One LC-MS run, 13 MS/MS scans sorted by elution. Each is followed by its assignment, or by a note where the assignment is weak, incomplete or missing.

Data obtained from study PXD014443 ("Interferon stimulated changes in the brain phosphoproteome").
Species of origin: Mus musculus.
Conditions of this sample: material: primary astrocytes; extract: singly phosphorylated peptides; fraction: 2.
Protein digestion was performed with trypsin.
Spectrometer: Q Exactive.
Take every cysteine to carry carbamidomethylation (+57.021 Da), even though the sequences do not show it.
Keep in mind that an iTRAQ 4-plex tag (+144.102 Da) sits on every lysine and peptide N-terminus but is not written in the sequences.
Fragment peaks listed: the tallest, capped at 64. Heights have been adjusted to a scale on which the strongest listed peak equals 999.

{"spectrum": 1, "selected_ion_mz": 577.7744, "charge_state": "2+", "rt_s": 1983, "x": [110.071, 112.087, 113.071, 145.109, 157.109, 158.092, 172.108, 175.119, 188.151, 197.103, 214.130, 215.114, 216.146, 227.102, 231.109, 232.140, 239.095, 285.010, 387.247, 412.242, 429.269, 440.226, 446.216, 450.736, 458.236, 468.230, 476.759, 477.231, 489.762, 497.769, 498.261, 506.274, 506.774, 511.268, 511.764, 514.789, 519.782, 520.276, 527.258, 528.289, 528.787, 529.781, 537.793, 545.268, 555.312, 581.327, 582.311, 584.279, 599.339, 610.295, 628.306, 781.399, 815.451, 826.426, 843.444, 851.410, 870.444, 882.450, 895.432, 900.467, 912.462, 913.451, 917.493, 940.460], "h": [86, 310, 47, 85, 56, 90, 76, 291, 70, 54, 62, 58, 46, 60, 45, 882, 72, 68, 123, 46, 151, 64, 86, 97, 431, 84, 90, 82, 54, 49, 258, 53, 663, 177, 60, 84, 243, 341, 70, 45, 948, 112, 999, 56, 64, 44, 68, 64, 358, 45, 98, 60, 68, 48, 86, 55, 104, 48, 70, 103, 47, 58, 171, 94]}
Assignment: AGRTS[Phospho]PEGR
Assignment confidence: 0.95
Chemical formula: C40[13C]3H76N16[15N]O18P | Calculated monoisotopic mass: 1153.5363 Da | Measured neutral mass: 1153.534 Da
Fragment matches:
528.787  p-H3PO4++
232.140  y2
458.236  y4
599.339  b5-H3PO4
112.087  imm R-NH3
175.119  y1
429.269  b3
628.306  y6-H3PO4
158.092  y1-NH3
145.109  tag ion
188.151  a1
527.258  y5-H3PO4
440.226  y4-H2O
214.130  y2-H2O
215.114  y2-NH3
157.109  y1-H2O
882.450  b8-H3PO4
216.146  b1
412.242  b3-NH3

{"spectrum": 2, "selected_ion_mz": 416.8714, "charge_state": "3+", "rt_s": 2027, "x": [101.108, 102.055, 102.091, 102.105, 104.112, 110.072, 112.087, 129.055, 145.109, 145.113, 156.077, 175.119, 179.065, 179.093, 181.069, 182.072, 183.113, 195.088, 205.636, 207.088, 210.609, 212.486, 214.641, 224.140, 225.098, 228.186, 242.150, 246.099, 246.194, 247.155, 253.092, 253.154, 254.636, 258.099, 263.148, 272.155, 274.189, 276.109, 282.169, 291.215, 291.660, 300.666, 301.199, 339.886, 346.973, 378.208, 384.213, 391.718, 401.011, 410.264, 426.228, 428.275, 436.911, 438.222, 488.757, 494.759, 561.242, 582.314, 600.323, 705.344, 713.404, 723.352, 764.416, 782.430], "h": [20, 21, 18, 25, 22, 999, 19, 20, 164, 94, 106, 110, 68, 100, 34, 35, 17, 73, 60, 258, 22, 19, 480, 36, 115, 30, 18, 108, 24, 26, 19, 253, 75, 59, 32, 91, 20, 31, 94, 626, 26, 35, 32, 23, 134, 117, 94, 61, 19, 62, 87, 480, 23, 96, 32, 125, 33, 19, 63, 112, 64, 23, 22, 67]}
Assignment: HSS[Phospho]LGDHK
Assignment confidence: 0.90
Not ruled out: HS[Phospho]SLGDHK 0.10
The fragments leave the site open.
Chemical formula: C44[13C]6H82N15[15N]2O18P | Calculated monoisotopic mass: 1247.5903 Da | Measured neutral mass: 1247.592 Da
Fragment matches for the leading candidate:
110.072  imm H
291.215  y1
428.275  y2
214.641  y2++
145.109  tag ion
225.098  internal DH-CO
438.222  b3-H3PO4
282.169  b1
384.213  p-H3PO4+++
272.155  y3++
782.430  y6-H3PO4
713.404  y5
600.323  y4
410.264  y2-H2O
391.718  y6-H3PO4++
300.666  y4++
263.148  y3-H2O++
291.660  y4-H2O++
723.352  b6-H3PO4
274.189  y1-NH3
253.092  internal DH
582.314  y4-H2O

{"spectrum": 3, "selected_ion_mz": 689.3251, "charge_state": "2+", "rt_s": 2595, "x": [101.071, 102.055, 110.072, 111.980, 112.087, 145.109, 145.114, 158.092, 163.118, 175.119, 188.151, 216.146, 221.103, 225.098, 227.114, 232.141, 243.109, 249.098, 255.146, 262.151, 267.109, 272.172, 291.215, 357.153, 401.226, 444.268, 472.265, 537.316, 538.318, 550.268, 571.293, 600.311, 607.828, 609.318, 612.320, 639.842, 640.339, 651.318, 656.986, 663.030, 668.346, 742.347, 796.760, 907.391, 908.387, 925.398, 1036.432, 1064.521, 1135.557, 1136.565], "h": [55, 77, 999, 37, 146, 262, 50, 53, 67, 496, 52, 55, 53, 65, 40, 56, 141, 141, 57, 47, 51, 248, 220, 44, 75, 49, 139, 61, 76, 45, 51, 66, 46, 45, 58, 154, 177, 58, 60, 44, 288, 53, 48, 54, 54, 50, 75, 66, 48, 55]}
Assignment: AAGGAAS[Phospho]PGPGGGAR
Assignment confidence: 0.90
Chemical formula: C50[13C]3H89N19[15N]O21P | Calculated monoisotopic mass: 1376.6320 Da | Measured neutral mass: 1376.636 Da
Fragment matches:
175.119  y1
668.346  y8
145.109  tag ion
640.339  p-H3PO4++
112.087  imm R-NH3
243.109  internal GGGA
472.265  b5
401.226  b4
1064.521  y14-H3PO4
612.320  b7-H3PO4
651.318  y8-NH3
216.146  b1
158.092  y1-NH3
188.151  a1
571.293  y7
444.268  a5

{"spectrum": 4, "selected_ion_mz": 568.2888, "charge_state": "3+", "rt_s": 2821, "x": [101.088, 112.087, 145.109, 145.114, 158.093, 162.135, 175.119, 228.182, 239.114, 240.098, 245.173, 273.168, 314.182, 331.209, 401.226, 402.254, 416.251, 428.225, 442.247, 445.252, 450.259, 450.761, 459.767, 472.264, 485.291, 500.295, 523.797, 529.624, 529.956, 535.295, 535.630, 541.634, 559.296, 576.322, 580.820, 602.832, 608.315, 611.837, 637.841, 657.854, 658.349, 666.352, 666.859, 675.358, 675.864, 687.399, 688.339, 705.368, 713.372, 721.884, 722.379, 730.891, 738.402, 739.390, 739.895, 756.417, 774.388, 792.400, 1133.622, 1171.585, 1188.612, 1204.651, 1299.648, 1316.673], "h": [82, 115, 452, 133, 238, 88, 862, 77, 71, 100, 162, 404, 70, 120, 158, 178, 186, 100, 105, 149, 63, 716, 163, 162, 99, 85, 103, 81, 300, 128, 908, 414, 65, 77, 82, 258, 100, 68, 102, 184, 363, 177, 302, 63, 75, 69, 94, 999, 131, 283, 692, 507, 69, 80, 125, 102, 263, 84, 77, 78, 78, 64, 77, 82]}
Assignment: QQASKS[Phospho]PYNGVR
Assignment confidence: 0.99
Chemical formula: C64[13C]6H116N21[15N]2O24P | Calculated monoisotopic mass: 1701.8443 Da | Measured neutral mass: 1701.845 Da
Fragment matches:
705.368  y6
535.630  p-H3PO4+++
175.119  y1
450.761  b6-H3PO4++
145.109  tag ion
273.168  b1
666.859  y11-H3PO4++
774.388  y7-H3PO4
602.832  y10-H3PO4++
158.093  y1-NH3
416.251  b5++
666.352  b10-H3PO4++
245.173  a1
472.264  b3
401.226  b2
445.252  y4
331.209  y3
112.087  imm R-NH3
523.797  y8-H3PO4++
637.841  b9-H3PO4++
428.225  y4-NH3
608.315  y5
688.339  y6-NH3
580.820  b8-H3PO4++
1133.622  y9-H3PO4
314.182  y3-NH3
559.296  b4
1204.651  y10-H3PO4

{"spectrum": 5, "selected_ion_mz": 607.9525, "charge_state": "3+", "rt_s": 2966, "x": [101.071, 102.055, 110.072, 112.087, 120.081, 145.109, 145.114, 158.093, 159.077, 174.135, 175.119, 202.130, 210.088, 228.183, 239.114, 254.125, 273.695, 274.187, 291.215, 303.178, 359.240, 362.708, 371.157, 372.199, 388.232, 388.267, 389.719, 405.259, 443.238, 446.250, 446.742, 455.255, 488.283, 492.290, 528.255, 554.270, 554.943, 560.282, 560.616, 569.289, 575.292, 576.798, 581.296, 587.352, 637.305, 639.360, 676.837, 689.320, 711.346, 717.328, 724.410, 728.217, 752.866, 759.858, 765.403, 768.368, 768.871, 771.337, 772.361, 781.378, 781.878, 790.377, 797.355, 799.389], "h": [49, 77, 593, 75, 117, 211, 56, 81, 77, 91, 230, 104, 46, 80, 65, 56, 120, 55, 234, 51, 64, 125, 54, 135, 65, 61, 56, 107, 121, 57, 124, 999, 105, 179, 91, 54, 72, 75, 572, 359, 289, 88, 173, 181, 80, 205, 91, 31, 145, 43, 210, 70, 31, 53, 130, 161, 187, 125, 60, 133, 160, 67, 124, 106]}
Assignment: GTS[Phospho]AEQDNRFSNK
Assignment confidence: 0.98
Chemical formula: C66[13C]6H117N22[15N]2O29P | Calculated monoisotopic mass: 1820.8298 Da | Measured neutral mass: 1820.836 Da
Fragment matches:
455.255  y6++
575.292  p-H3PO4+++
291.215  y1
145.109  tag ion
639.360  y4
492.290  y3
711.346  y11-H3PO4++
372.199  b3-H3PO4
446.742  y6-NH3++
443.238  b4-H3PO4
120.081  imm F
405.259  y2
202.130  b1
676.837  y10++
174.135  a1
576.798  y8++
102.055  imm E
112.087  imm R-NH3
388.232  y2-NH3
446.250  y6-H2O++
389.719  y5-NH3++
274.187  y1-NH3
303.178  b2
101.071  imm Q
717.328  b12-H3PO4++

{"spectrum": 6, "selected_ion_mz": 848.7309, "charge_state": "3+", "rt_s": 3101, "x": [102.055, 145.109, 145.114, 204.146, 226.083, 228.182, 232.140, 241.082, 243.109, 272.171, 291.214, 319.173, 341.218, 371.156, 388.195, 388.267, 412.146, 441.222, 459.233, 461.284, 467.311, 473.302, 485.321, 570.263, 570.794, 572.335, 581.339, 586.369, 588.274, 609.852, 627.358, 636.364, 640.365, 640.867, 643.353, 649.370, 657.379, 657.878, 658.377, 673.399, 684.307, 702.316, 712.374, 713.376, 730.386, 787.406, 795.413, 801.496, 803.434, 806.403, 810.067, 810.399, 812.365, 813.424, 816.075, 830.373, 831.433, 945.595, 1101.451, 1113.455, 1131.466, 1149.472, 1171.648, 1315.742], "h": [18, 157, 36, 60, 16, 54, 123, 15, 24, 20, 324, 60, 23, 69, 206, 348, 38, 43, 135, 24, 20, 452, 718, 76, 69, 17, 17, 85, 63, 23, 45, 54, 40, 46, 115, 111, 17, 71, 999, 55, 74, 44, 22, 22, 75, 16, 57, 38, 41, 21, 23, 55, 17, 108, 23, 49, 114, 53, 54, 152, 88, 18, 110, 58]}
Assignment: SSS[Phospho]AENQEGDPGTDKSTPPK
Assignment confidence: 0.95
Chemical formula: C93[13C]9H167N27[15N]3O43P | Calculated monoisotopic mass: 2543.1754 Da | Measured neutral mass: 2543.171 Da
Fragment matches:
658.377  y10++
485.321  y3
473.302  y6++
388.267  y2
291.214  y1
388.195  b3-H3PO4
145.109  tag ion
459.233  b4-H3PO4
232.140  b1
643.353  internal PGTDK
649.370  y10-H2O++
1131.466  b10-H3PO4
586.369  y4
730.386  internal PGTDKS
371.156  internal DPGT
588.274  b5-H3PO4
319.173  b2
204.146  a1
1315.742  y10
673.399  y5
945.595  y6
830.373  b7-H3PO4
702.316  b6-H3PO4
243.109  internal NQ
461.284  internal KST
609.852  y9++
816.075  p-H3PO4+++
467.311  y3-H2O
102.055  imm E
581.339  y8++
572.335  y8-H2O++

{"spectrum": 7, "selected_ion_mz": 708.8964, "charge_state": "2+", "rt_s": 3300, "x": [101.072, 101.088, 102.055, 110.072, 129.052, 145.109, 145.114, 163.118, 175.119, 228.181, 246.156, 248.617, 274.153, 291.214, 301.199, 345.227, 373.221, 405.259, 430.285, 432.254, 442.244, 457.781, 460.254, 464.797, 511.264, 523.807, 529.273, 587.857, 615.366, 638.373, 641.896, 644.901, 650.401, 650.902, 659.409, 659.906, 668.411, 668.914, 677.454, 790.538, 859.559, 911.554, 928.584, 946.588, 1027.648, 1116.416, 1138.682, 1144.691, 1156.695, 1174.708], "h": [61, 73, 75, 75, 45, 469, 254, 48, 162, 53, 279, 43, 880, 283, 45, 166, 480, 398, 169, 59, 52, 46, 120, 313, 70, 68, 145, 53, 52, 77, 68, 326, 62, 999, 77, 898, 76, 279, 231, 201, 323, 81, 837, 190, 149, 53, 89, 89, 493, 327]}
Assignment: EVSS[Phospho]LKNK
Assignment confidence: 0.99
Chemical formula: C50[13C]9H106N14[15N]3O20P | Calculated monoisotopic mass: 1415.7751 Da | Measured neutral mass: 1415.778 Da
Fragment matches:
659.906  p-H3PO4++
274.153  b1
373.221  b2
145.109  tag ion
405.259  y2
859.559  y5-H3PO4
291.214  y1
246.156  a1
677.454  y3
790.538  y4
946.588  y6-H3PO4
430.285  y5-H3PO4++
345.227  a2
529.273  b4-H3PO4
460.254  b3
102.055  imm E
432.254  a3
442.244  b3-H2O
457.781  b6-H3PO4++

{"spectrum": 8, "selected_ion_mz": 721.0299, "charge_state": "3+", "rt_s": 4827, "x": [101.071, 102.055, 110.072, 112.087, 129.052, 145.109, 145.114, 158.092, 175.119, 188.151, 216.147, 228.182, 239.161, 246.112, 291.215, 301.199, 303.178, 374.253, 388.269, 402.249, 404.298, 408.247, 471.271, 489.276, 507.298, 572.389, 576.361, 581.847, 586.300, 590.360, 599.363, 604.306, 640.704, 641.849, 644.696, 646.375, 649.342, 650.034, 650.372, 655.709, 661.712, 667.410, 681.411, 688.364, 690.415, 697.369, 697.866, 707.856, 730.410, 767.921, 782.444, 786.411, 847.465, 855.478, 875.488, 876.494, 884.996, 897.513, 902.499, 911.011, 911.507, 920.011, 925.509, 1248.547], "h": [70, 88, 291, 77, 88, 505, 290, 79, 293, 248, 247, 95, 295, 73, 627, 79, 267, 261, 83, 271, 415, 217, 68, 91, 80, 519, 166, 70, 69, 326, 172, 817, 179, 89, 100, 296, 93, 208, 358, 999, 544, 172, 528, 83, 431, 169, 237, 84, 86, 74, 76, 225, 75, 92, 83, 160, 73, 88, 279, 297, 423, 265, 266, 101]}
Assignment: ASVSDLS[Phospho]PRERS[Phospho]PALK
Assignment confidence: 0.98
Chemical formula: C80[13C]6H151N25[15N]2O33P2 | Calculated monoisotopic mass: 2160.0585 Da | Measured neutral mass: 2160.068 Da
Fragment matches:
604.306  b5
291.215  y1
572.389  y4
145.109  tag ion
404.298  y2
590.360  y9-H3PO4++
402.249  b3
303.178  b2
374.253  a3
188.151  a1
216.147  b1
786.411  b7-H3PO4
489.276  b4
102.055  imm E
688.364  p-H3PO4+++
112.087  imm R-NH3
586.300  b5-H2O
471.271  b4-H2O

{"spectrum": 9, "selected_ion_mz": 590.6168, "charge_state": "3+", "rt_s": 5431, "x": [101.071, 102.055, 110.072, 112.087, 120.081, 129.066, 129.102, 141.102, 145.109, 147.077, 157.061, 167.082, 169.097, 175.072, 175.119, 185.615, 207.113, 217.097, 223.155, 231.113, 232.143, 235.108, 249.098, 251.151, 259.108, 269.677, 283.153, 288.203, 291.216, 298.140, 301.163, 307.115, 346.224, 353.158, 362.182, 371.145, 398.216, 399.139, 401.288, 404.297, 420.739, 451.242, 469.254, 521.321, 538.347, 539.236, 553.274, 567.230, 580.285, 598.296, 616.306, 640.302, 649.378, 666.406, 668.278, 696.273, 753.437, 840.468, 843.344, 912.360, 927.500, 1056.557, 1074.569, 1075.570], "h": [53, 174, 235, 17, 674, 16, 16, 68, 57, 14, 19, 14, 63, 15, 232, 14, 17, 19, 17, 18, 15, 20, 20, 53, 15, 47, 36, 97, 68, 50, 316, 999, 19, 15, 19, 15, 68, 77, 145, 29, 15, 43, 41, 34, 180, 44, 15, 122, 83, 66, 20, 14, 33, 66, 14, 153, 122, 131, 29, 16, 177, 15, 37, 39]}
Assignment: SS[Phospho]PAEFSSSQHLLR
Assignment confidence: 0.98
Chemical formula: C70[13C]3H117N21[15N]O27P | Calculated monoisotopic mass: 1768.8267 Da | Measured neutral mass: 1768.829 Da
Fragment matches:
120.081  imm F
301.163  b2-H3PO4
110.072  imm H
175.119  y1
538.347  y4
927.500  y8
102.055  imm E
696.273  b5
401.288  y3
840.468  y7
753.437  y6
567.230  b4
288.203  y2
399.139  b2
398.216  b3-H3PO4
141.102  internal PA-CO
598.296  b5-H3PO4
666.406  y5
169.097  internal PA
145.109  tag ion
101.071  imm Q
251.151  internal HL
298.140  internal PAE
269.677  y4++
539.236  a4
469.254  b4-H3PO4
1075.570  y9 M+1
1074.569  y9
521.321  y4-NH3
649.378  y5-NH3
843.344  b6
235.108  internal FS
157.061  internal SS-H2O
217.097  internal FS-H2O
223.155  internal HL-CO
207.113  internal FS-CO
112.087  imm R-NH3
912.360  b7-H2O
420.739  y7++
371.145  a2
232.143  b1
1056.557  y9-H2O
353.158  internal SQH
175.072  internal SS
668.278  a5
147.077  internal SS-CO

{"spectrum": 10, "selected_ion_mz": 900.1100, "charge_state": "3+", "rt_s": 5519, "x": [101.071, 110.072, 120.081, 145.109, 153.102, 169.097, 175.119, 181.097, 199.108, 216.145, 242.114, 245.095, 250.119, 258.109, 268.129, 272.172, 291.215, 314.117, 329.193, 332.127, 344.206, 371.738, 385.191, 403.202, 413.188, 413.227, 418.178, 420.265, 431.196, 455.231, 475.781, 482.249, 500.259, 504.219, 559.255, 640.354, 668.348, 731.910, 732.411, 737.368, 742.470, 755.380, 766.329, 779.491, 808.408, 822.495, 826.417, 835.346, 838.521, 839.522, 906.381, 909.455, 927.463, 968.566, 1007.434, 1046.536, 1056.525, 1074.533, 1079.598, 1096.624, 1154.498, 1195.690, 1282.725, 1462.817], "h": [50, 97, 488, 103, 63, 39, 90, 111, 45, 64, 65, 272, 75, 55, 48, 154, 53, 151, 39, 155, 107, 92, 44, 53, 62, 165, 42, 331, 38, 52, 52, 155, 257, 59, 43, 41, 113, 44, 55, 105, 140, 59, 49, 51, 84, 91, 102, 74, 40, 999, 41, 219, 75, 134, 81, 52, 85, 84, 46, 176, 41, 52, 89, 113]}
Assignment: AQS[Phospho]SPASATFPM[Oxidation]SVQEPPTKPR
Assignment confidence: 0.60
Not ruled out: AQSS[Phospho]PASATFPM[Oxidation]SVQEPPTKPR 0.35
The fragments leave the site open.
Measured neutral mass: 2697.308 Da
Fragment matches for the leading candidate:
839.522  y6
120.081  imm F
420.265  y6++
245.095  internal PM[Oxidation]
500.259  b4-H3PO4
1096.624  y8
413.227  b3-H3PO4
332.127  internal PM[Oxidation]S
272.172  y2
314.117  internal PM[Oxidation]S-H2O
742.470  y5
968.566  y7
1462.817  y12-CH4SO
668.348  b6-H3PO4
181.097  internal PT-H2O
344.206  b2
145.109  tag ion
826.417  b8-H3PO4
371.738  y5++
822.495  y6-NH3
175.119  y1
1282.725  y10
1074.533  b10-H3PO4
1007.434  b9-H2O
927.463  b9-H3PO4
835.346  b7-H2O
216.145  b1
755.380  b7-H3PO4
258.109  internal QE
475.781  y7-H2O++
1195.690  y9
101.071  imm Q
766.329  b6
1079.598  y8-NH3
199.108  internal PT
559.255  internal PM[Oxidation]SVQ
906.381  b8-H2O
1154.498  b10-H2O
169.097  internal PA
431.196  internal PM[Oxidation]SV

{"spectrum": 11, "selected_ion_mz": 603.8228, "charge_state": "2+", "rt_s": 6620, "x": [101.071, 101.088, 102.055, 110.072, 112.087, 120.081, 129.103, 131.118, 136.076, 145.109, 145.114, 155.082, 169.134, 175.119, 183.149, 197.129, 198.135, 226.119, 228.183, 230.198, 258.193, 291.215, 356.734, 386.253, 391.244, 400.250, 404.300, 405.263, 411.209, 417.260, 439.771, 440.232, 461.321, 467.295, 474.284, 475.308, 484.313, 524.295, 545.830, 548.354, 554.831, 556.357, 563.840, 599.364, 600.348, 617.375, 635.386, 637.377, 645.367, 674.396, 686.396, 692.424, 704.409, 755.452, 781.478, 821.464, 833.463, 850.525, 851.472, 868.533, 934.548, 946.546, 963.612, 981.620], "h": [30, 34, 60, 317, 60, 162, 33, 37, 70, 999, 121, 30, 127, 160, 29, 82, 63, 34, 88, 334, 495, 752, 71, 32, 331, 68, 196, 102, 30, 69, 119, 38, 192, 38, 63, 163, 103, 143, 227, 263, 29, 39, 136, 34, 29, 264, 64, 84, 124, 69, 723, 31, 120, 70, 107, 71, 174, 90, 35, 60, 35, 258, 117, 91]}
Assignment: LFS[Phospho]SSGLK
Assignment confidence: 0.95
Chemical formula: C46[13C]6H88N11[15N]2O17P | Calculated monoisotopic mass: 1205.6301 Da | Measured neutral mass: 1205.631 Da
Fragment matches:
145.109  tag ion
291.215  y1
258.193  b1
230.198  a1
617.375  y5-H2O
548.354  y4
404.300  y2
461.321  y3
120.081  imm F
704.409  y6-H3PO4
405.263  b2
635.386  y5
474.284  b3-H3PO4
851.472  y7-H3PO4
554.831  p-H3PO4++

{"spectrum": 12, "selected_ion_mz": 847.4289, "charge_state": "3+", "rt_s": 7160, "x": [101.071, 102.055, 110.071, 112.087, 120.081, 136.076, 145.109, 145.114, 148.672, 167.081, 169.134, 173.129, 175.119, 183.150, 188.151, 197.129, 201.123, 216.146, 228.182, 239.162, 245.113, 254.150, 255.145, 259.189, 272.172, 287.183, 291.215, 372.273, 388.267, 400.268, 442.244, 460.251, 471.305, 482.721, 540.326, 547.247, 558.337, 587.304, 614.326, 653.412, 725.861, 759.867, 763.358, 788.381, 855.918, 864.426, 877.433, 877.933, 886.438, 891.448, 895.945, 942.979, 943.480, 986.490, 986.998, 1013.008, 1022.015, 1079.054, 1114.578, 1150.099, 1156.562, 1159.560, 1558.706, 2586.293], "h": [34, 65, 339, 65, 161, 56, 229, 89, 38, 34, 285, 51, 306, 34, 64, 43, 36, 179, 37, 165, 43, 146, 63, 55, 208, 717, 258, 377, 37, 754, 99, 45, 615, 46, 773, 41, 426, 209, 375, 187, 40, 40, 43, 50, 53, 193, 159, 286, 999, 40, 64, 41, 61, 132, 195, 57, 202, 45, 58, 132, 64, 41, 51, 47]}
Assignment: AAIASIPVGS[Phospho]FESGTTGRPGSTPR
Assignment confidence: 0.98
Chemical formula: C103[13C]3H175N31[15N]O38P | Calculated monoisotopic mass: 2539.2554 Da | Measured neutral mass: 2539.265 Da
Fragment matches:
886.438  y18-H3PO4++
540.326  b5-H2O
400.268  b3
287.183  b2
471.305  b4
558.337  b5
372.273  a3
614.326  y6
175.119  y1
169.134  internal PV-CO
145.109  tag ion
587.304  y12++
272.172  y2
1022.015  y21-H3PO4++
986.998  y20-H3PO4++ M+1
653.412  b6-H2O
216.146  b1
120.081  imm F
254.150  internal PVG
986.490  y20-H3PO4++
442.244  y4-H2O
102.055  imm E
112.087  imm R-NH3
188.151  a1
1156.562  y12-NH3
255.145  y2-NH3
943.480  y19-H3PO4++ M+1
259.189  a2
173.129  internal SI-CO
788.381  y16-H3PO4++
460.251  y4
197.129  internal PV
942.979  y19-H3PO4++
759.867  y15-H3PO4++
201.123  internal SI

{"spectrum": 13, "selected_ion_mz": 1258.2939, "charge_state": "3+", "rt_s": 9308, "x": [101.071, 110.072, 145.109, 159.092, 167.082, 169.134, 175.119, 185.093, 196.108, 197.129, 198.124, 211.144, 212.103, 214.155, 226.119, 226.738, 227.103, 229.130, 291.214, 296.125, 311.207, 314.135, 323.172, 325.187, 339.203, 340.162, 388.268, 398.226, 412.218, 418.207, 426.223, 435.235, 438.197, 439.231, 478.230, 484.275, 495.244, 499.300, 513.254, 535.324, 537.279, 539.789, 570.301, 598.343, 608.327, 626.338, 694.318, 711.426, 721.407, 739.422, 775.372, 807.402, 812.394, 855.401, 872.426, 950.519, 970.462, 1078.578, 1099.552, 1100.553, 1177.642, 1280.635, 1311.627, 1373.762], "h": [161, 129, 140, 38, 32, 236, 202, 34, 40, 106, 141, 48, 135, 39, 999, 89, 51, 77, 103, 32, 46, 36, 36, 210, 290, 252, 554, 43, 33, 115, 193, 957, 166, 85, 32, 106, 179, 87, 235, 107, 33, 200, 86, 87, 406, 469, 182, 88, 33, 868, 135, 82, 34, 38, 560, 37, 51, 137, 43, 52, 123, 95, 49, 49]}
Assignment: GSHSLLPNQVPVPQLPVQSATS[Phospho]PDLNPPQDPYR
Assignment confidence: 0.65
Not ruled out: GSHSLLPNQVPVPQLPVQS[Phospho]ATSPDLNPPQDPYR 0.15; GSHSLLPNQVPVPQLPVQSAT[Phospho]SPDLNPPQDPYR 0.10
The fragments leave the site open.
Measured neutral mass: 3771.860 Da
Fragment matches for the leading candidate:
226.119  internal PQ
435.235  y3
739.422  b6
872.426  y7
626.338  b5
608.327  b5-H2O
339.203  internal PQL
340.162  internal PNQ
169.134  internal VP-CO
513.254  b4
325.187  internal LPN
175.119  y1
539.789  b9++
426.223  b3
495.244  b4-H2O
438.197  internal PPQD
101.071  imm Q
198.124  internal PQ-CO
145.109  tag ion
1078.578  b9
212.103  internal PN
775.372  y6
110.072  imm H
1177.642  b10
418.207  y3-NH3
535.324  internal PVPQL
197.129  internal VP
711.426  a6
598.343  a5
439.231  internal PNQV
1100.553  y9 M+1
1311.627  y11
1373.762  b12
211.144  internal LP
1099.552  y9
398.226  a3
855.401  y7-NH3
950.519  b8
323.172  internal PPQ
412.218  internal PVQS
721.407  b6-H2O